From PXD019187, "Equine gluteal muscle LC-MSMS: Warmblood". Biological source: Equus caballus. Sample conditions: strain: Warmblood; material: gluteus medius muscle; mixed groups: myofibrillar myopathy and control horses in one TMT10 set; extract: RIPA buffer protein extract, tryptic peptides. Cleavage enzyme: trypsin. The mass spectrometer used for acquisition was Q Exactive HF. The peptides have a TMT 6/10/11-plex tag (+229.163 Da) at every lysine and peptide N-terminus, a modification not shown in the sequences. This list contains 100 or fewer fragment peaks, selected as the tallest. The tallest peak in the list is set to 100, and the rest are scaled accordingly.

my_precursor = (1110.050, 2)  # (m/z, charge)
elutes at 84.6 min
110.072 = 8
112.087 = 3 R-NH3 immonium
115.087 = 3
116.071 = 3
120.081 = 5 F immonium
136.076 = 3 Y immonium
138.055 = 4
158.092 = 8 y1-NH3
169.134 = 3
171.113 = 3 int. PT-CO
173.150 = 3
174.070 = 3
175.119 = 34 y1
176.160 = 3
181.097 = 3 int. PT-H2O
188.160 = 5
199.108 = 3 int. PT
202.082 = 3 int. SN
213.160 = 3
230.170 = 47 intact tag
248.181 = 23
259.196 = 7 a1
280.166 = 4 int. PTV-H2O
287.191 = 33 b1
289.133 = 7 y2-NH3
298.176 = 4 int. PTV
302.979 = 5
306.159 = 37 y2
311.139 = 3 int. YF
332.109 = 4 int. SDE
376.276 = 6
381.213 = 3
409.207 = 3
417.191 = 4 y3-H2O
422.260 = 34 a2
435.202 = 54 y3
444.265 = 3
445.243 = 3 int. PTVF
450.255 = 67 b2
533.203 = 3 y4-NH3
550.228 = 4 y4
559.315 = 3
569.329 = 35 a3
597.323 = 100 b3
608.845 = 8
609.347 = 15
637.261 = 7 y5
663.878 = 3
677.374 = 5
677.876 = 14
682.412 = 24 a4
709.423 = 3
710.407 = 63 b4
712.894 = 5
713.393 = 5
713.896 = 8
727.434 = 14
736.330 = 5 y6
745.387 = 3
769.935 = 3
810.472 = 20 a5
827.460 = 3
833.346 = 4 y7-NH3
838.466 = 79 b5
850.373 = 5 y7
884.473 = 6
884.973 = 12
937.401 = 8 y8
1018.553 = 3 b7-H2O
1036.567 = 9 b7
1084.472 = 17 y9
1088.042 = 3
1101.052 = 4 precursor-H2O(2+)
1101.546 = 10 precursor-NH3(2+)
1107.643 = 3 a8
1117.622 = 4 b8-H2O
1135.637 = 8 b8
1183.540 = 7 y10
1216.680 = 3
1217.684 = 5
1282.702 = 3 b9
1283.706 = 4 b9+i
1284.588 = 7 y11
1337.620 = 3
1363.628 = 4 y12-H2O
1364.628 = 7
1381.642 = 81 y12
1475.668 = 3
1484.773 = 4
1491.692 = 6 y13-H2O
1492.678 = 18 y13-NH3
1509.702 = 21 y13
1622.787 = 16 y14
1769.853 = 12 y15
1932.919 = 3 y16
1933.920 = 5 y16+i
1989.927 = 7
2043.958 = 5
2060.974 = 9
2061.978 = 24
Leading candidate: GYFIQPTVFSNVSDEMR, probability 99%
Calculated monoisotopic mass: 2218.0931 Da
Intensity explained: 79%
Bond coverage: 16 of 16
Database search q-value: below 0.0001
Source protein: Aldehyde dehydrogenase 1A1 (ALDH1A1, P15437)
Protein positions: 379-395